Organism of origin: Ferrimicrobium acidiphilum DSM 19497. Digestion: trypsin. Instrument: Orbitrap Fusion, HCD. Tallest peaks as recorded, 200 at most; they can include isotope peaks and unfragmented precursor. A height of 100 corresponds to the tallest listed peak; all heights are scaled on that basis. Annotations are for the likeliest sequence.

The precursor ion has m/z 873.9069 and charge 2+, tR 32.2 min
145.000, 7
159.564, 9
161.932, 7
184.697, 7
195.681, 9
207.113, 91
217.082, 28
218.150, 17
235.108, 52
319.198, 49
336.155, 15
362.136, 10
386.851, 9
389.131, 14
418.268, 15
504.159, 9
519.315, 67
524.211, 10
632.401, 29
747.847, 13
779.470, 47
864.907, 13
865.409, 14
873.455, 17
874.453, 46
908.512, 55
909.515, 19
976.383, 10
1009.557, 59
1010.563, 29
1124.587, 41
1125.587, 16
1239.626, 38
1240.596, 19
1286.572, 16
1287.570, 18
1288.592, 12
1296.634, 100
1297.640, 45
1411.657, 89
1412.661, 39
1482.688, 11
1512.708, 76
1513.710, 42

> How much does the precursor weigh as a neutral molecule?
From (m/z − 1.00728) × 2 we get 1745.799 Da.

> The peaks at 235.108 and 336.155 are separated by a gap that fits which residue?
Peak-to-peak difference 101.047; matches threonine (T), residue mass 101.048.

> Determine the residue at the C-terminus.
K (lysine).

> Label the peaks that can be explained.
| m/z | ion |
|---|---|
| 1296.63 | y12 |
| 207.11 | a2 |
| 1411.66 | y13 |
| 1512.71 | y14 |
| 519.32 | y5 |
| 1009.56 | y9 |
| 908.51 | y8 |
| 235.11 | b2 |
| 319.20 | y3 |
| 779.47 | y7 |
| 1297.64 | y12 isotope |
| 1513.71 | y14 isotope |
| 1124.59 | y10 |
| 1412.66 | y13 isotope |
| 1010.56 | y9 isotope |
| 632.40 | y6 |
| 217.08 | internal TD |
| 909.52 | y8 isotope |
| 218.15 | y2 |
| 1125.59 | y10 isotope |
| 336.16 | b3 |
| 418.27 | y4 |
| 865.41 | p-H2O++ isotope |
| 389.13 | internal TDGD |
| 747.85 | y14-H2O++ |
| 864.91 | p-H2O++ |

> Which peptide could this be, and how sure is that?
AYTDGDDTEFITVTAK
Confidence in the match: very strong